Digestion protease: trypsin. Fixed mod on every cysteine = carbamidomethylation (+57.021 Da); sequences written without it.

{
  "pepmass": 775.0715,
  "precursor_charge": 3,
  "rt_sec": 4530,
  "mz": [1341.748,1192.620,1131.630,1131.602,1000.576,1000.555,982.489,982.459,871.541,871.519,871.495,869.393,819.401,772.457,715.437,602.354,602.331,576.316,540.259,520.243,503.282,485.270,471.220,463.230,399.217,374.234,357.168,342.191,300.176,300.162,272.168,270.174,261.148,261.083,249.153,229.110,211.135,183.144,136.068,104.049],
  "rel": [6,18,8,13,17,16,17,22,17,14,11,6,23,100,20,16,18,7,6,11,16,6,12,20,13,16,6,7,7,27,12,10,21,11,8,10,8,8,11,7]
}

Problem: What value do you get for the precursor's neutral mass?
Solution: It comes to 2322.193 Da, via (m/z − 1.00728) × 3.

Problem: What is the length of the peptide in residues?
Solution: Residues: 19.

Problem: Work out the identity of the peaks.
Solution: y2 +NK (261.148) | y3 +L (374.234) | y4 +E (503.282) | y5 +V (602.354) | y6 +I (715.437) | y7 +G (772.457) | y8 +V (871.519) | y9 +E (1000.576) | y10 +M (1131.602) | y12 +PL (1341.748) | b2 +IW (300.176) | b3 +Y (463.230) | b4 +L (576.316) | b6 +QD (819.401) | b7 +Y (982.459) | b9 +PL (1192.620) | y4-H2O (485.270) | a2 (272.168) | EVGI internal (399.217) | PLME internal (471.220) | YLQD internal (520.243)

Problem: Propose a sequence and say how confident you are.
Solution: IWYLQDYPLMEVGIVELNK
P(correct): 0.99
Other contenders: -

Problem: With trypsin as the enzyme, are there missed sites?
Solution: None were missed.